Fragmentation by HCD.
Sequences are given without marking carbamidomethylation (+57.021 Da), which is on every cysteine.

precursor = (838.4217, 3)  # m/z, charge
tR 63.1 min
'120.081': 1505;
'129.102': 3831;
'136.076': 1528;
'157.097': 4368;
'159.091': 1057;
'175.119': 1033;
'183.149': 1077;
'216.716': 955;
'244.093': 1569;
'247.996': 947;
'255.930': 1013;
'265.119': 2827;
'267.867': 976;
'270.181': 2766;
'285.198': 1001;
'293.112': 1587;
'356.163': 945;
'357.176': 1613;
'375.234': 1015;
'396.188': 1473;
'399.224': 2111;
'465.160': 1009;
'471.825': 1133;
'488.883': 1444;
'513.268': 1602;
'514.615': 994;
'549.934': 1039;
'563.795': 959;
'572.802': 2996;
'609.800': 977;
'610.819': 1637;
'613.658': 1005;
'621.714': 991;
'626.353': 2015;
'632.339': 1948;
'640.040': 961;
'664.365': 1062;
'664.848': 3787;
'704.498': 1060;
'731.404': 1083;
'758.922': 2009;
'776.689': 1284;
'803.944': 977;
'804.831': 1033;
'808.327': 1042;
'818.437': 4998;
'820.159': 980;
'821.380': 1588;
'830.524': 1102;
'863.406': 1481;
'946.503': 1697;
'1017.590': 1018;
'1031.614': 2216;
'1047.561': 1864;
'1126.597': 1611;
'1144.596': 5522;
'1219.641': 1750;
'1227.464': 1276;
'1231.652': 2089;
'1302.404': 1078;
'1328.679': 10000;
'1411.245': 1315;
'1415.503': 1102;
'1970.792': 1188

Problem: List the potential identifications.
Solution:
1. [Carbamyl]-LLENLGEASSQPSPTQSVQETVR [99%]

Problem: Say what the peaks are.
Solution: a1 = 129.102, b1 = 157.097, y1 = 175.119, int. EN = 244.093, b2 = 270.181, int. LEN = 357.176, y3 = 375.234, b3 = 399.224, b4 = 513.268, y10-H2O^2 = 563.795, y10^2 = 572.802, b5 = 626.353, y5 = 632.339, y12^2 = 664.848, y6 = 731.404, y7 = 818.437, y8 = 946.503, y10-H2O = 1126.597, y10 = 1144.596, y12 = 1328.679